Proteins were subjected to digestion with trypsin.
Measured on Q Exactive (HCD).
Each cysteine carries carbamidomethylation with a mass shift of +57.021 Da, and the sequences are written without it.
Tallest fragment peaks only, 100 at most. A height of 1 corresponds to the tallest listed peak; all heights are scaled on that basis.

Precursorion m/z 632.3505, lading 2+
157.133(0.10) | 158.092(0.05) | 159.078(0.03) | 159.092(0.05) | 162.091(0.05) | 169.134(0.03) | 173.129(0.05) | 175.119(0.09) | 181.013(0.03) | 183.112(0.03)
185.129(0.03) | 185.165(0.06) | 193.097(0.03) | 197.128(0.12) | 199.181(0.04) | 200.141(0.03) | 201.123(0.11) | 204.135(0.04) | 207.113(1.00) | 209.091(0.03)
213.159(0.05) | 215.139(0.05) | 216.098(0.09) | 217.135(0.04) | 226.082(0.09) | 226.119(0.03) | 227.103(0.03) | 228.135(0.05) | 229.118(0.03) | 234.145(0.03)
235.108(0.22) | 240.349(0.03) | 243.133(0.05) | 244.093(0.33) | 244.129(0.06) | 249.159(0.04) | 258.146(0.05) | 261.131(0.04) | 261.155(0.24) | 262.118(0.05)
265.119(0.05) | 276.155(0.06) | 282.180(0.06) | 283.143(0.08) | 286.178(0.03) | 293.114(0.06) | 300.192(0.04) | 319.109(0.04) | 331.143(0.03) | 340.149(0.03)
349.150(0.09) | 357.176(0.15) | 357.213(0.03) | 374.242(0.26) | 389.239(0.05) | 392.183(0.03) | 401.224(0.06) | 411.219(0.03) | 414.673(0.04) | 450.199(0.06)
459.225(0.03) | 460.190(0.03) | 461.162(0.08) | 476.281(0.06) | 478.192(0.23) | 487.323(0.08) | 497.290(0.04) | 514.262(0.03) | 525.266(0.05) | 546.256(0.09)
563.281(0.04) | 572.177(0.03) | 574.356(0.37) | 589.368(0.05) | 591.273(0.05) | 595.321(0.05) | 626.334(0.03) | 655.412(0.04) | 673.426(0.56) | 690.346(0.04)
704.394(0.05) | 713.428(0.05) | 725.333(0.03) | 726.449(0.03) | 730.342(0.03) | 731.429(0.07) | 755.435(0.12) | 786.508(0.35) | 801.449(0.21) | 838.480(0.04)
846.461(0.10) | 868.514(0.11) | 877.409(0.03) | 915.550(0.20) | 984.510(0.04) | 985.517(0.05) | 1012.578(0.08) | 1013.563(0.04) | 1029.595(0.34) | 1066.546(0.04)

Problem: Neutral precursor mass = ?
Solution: 1262.686 Da, the result of (m/z minus 1.00728) times 2.

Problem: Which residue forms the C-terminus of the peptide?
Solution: That is lysine (K).

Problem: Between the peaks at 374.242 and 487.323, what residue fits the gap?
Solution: That is a gap of 113.081, so it matches leucine or isoleucine (L/I) (residue mass 113.084).

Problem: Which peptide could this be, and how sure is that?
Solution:
* SFNEIVSILNK: 99%

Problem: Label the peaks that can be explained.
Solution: 261.155 [y2] | 374.242 [y3] | 487.323 [y4] | 574.356 [y5] | 673.426 [y6] | 786.508 [y7] | 915.550 [y8] | 1029.595 [y9] | 235.108 [b2] | 349.150 [b3] | 478.192 [b4] | 591.273 [b5] | 690.346 [b6] | 244.129 [y2-NH3] | 357.213 [y3-NH3] | 655.412 [y6-H2O] | 331.143 [b3-H2O] | 461.162 [b4-NH3] | 207.113 [a2] | 450.199 [a4] | 563.281 [a5] | 173.129 [internal-SI-CO] | 183.112 [internal-SI-H2O] | 185.165 [internal-IV-CO] | 200.141 [internal-LN-CO] | 201.123 [internal-SI] | 213.159 [internal-IV] | 215.139 [internal-EI-CO] | 216.098 [internal-NE-CO] | 226.082 [internal-NE-H2O] | 228.135 [internal-LN] | 243.133 [internal-EI] | 244.093 [internal-NE] | 262.118 [internal-FN] | 282.180 [internal-IVS-H2O] | 300.192 [internal-IVS] | 357.176 [internal-NEI]
Another precursor seems to contribute: LKGVDEILINPDITSIR, charge 3, m/z 632.70; its peaks: 175.119 [y1] | 476.281 [y4] | 589.368 [y5] | 704.394 [y6] | 801.449 [y7] | 868.514 [b8]